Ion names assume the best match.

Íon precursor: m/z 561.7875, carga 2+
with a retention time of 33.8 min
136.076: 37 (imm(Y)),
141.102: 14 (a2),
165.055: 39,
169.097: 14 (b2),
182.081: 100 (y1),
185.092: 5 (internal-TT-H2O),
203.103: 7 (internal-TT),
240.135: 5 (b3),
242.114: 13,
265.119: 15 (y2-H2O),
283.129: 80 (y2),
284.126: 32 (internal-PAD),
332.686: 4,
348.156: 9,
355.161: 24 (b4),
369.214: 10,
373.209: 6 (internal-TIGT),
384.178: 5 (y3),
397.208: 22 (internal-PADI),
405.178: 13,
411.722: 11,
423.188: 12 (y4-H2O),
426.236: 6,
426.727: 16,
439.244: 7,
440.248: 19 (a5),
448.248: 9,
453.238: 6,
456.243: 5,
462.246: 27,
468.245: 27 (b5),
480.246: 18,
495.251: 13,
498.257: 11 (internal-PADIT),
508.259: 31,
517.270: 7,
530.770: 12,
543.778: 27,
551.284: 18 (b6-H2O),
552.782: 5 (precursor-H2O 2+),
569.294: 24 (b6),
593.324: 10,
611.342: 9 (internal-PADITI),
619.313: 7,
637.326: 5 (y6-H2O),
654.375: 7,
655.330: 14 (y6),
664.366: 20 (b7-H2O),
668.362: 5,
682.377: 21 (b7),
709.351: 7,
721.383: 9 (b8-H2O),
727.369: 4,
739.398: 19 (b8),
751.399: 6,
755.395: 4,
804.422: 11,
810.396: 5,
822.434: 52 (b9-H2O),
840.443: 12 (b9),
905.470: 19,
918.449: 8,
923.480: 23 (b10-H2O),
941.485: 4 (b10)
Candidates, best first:
1. APADITIGTTY, 0.98
Chemical formula: C50H79N11O18 | Monoisotopic mass: 1121.5605 Da | Error: -0.0 ppm | Backbone bonds with an ion: 9 of 10 | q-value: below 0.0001 | Source protein: Leucine-specific-binding protein (livK, A0A0D8FQH3) | Residues: 39-49 | Organism: Ferrimicrobium acidiphilum | Measured neutral mass: 1121.560 Da | Order taken from the database: A1-P2

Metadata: Species sampled: Ferrimicrobium acidiphilum DSM 19497. Sample conditions: strain: DSM 19497; material: cells. The digest was prepared with trypsin. Instrument: Orbitrap Fusion, HCD.